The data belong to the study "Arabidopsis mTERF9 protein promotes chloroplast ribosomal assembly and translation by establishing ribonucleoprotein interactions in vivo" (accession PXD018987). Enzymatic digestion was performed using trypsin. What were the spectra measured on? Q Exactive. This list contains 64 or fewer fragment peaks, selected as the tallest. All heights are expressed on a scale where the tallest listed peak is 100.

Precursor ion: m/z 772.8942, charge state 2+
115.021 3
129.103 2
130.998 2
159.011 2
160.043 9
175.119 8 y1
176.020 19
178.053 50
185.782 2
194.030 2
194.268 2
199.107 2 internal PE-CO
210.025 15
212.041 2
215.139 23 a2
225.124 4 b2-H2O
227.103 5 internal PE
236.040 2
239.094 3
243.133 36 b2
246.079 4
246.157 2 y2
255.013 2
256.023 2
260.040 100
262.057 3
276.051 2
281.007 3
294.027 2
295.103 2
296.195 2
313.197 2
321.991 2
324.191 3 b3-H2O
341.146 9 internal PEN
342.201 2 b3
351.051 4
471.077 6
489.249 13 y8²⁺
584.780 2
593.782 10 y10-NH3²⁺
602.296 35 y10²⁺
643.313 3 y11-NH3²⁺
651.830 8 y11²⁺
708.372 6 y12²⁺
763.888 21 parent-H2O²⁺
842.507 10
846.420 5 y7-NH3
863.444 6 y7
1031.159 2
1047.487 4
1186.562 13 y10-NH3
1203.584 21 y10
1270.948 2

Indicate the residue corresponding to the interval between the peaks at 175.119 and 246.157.
The two peaks differ by 71.038; this matches alanine (A), residue mass 71.037.

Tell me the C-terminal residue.
Arginine (R).

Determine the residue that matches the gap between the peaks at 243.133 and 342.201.
The difference is 99.068, which corresponds to valine (V), residue mass 99.068.

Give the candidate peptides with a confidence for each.
1. EIVPENPNSYRAR (99%)